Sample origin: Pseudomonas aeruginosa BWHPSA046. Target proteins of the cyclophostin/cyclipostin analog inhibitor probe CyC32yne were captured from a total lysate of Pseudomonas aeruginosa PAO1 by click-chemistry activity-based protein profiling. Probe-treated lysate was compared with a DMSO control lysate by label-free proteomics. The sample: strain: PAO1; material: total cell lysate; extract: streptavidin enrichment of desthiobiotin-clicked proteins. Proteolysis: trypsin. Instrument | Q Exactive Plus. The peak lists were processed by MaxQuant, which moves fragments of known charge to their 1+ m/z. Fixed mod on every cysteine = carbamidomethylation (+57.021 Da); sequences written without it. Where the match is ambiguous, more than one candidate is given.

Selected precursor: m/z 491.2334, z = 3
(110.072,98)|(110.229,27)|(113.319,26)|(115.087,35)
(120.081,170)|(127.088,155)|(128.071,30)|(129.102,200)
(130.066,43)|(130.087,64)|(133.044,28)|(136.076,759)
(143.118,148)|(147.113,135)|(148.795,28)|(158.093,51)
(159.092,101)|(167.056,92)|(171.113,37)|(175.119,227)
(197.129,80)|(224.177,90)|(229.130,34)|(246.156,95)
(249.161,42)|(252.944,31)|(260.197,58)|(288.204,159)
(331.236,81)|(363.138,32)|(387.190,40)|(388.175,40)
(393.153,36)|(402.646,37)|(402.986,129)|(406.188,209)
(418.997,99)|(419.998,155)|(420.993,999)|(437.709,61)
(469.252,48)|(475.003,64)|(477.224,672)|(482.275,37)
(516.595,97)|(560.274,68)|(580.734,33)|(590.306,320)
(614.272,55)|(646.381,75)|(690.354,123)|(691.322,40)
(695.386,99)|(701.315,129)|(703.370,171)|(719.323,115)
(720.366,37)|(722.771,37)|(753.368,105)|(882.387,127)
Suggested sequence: KEGTDTSYLACAR
Conf.: confident, 99%
Could also be: nothing close
PTMs: only the fixed ones
Calculated mass: 1470.6773 Da
Precursor error: +0.7 ppm
Backbone bonds with an ion: 6 of 12
Measured neutral mass: 1470.678 Da
Order not shown by the fragments: K1-S7
Ions assigned:
(110.072,98) [none]|(110.229,27) [none]|(113.319,26) [none]|(115.087,35) [none]
(120.081,170) [none]|(127.088,155) [none]|(128.071,30) [none]|(129.102,200) [none]
(130.066,43) [none]|(130.087,64) [none]|(133.044,28) [imm. C(cam)]|(136.076,759) [imm. Y]
(143.118,148) [none]|(147.113,135) [none]|(148.795,28) [none]|(158.093,51) [y1-NH3+]
(159.092,101) [none]|(167.056,92) [none]|(171.113,37) [none]|(175.119,227) [y1+]
(197.129,80) [none]|(224.177,90) [none]|(229.130,34) [y2-NH3+]|(246.156,95) [y2+]
(249.161,42) [none]|(252.944,31) [none]|(260.197,58) [none]|(288.204,159) [none]
(331.236,81) [none]|(363.138,32) [none]|(387.190,40) [none]|(388.175,40) [y3-H2O+]
(393.153,36) [none]|(402.646,37) [none]|(402.986,129) [none]|(406.188,209) [y3+]
(418.997,99) [none]|(419.998,155) [none]|(420.993,999) [none]|(437.709,61) [none]
(469.252,48) [none]|(475.003,64) [none]|(477.224,672) [y4+]|(482.275,37) [none]
(516.595,97) [none]|(560.274,68) [none]|(580.734,33) [none]|(590.306,320) [y5+]
(614.272,55) [b6-H2O+]|(646.381,75) [none]|(690.354,123) [none]|(691.322,40) [a7+]
(695.386,99) [none]|(701.315,129) [b7-H2O+]|(703.370,171) [none]|(719.323,115) [b7+]
(720.366,37) [none]|(722.771,37) [none]|(753.368,105) [y6+]|(882.387,127) [b8+]